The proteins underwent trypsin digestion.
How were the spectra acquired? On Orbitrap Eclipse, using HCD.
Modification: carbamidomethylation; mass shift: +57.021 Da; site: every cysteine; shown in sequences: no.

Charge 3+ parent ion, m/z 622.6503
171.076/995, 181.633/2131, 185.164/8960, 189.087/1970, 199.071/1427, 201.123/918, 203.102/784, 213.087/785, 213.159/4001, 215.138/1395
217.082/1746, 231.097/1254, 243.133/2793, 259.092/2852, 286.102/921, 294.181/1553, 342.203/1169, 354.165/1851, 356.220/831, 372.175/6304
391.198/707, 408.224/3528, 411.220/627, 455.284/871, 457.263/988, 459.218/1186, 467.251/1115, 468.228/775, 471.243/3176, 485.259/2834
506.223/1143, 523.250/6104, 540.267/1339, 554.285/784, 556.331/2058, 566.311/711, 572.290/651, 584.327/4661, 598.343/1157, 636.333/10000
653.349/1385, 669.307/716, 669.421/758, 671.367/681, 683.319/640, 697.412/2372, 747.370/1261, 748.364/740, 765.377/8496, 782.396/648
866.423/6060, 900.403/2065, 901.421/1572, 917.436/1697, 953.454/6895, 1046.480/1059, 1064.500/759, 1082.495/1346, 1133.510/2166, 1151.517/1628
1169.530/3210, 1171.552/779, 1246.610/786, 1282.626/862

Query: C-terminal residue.
Residue: lysine (K).

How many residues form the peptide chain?
16 amino acid residues.

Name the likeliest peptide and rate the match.
VLEELLSESTELDNFK [99%]

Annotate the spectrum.
- int ST-H2O, 171.076
- a2, 185.164
- int ST, 189.087
- int SE-H2O, 199.071
- int LS, 201.123
- int TE-CO, 203.102
- int TE-H2O, 213.087
- b2, 213.159
- int LE-CO, 215.138
- int SE, 217.082
- int TE, 231.097
- int LE, 243.133
- int EE, 259.092
- y2, 294.181
- b3, 342.203
- int LEE-H2O, 354.165
- int ELL, 356.220
- int LEE, 372.175
- y3-NH3, 391.198
- y3, 408.224
- y8-H2O^2+, 468.228
- b4, 471.243
- int LEEL, 485.259
- y4-NH3, 506.223
- y4, 523.250
- a5, 556.331
- b5, 584.327
- y5, 636.333
- a6, 669.421
- b6, 697.412
- y6-H2O, 747.370
- y6, 765.377
- y7, 866.423
- y8, 953.454
- y9, 1082.495
- y10-H2O, 1151.517
- y10, 1169.530

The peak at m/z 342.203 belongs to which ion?
The ion observed at m/z 342.203 is b3. It represents the first 3 residues (VLE), charge 1+.